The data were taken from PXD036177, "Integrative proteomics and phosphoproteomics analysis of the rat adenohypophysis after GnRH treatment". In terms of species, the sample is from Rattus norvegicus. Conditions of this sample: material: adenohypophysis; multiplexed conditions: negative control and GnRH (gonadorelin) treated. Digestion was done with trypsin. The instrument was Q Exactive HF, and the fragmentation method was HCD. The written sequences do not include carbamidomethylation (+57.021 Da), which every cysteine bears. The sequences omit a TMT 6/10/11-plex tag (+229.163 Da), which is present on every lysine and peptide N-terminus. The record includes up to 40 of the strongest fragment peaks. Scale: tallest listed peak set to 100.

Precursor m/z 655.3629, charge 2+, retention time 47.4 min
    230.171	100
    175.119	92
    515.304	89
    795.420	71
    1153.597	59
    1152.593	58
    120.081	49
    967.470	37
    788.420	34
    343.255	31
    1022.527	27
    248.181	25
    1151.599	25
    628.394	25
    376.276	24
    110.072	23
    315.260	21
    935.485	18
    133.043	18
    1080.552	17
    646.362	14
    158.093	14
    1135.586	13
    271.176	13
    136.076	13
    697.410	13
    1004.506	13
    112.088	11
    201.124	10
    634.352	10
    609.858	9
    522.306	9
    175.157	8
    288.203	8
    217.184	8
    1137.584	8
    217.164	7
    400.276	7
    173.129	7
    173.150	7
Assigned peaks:
ion	m/z
y1 +R	175.119
y2 +L	288.203
y4 +FS	522.306
y6 +IC	795.420
y8 +GD	967.470
b1 +L	343.255
b2 +G	400.276
b3 +D	515.304
b4 +I	628.394
b5 +C	788.420
b6 +F	935.485
b7 +S	1022.527
y1-NH3	158.093
y2-NH3	271.176
b7-H2O	1004.506
a1	315.260
precursor-H2O^2	646.362
internal SL-CO	173.129
internal SL	201.124
imm(R-NH3)	112.088
imm(F)	120.081
imm(C(cam))	133.043
tag ion	230.171
Interpretation: LGDICFSLR
Confidence: almost certain
Alternatives: n/a
Mods: only the fixed ones; Calculated mass: 1308.7063 Da; Matched intensity: 69%; Bond coverage: 8 of 8; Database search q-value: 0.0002; Measured neutral mass: 1308.711 Da; Order not shown by the fragments: none